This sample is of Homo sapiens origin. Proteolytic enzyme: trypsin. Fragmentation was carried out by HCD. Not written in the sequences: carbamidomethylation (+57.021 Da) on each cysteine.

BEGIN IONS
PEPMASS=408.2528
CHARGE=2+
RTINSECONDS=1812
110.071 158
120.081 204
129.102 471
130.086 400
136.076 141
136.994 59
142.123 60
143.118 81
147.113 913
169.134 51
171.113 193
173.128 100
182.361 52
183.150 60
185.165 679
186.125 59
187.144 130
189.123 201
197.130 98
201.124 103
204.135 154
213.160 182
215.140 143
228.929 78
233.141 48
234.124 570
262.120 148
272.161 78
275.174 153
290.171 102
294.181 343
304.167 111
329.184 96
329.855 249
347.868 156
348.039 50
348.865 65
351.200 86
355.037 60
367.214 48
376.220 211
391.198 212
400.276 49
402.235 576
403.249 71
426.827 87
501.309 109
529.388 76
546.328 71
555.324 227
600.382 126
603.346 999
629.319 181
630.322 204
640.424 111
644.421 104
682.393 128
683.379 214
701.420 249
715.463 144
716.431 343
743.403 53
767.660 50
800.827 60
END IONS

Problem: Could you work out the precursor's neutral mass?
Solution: 814.491 Da, calculated as (m/z − 1.00728) × 2.

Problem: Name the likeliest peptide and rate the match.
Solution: VLGGITAGK (very high)

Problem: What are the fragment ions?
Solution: 147.113: y1 +K | 204.135: y2 +G | 275.174: y3 +A | 376.220: y4 +T | 546.328: y6 +GI | 603.346: y7 +G | 716.431: y8 +L | 213.160: b2 +VL | 129.102: y1-18 | 130.086: y1-17 | 186.125: y2-18 | 185.165: a2 | 272.161: int(GIT) | 329.184: int(GGIT)

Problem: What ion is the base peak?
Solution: What appears at m/z 603.346 is y7, namely the last 7 residues (GGITAGK), charge 1+.

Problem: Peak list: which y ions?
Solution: y1, y2, y3, y4, y6, y7 and y8.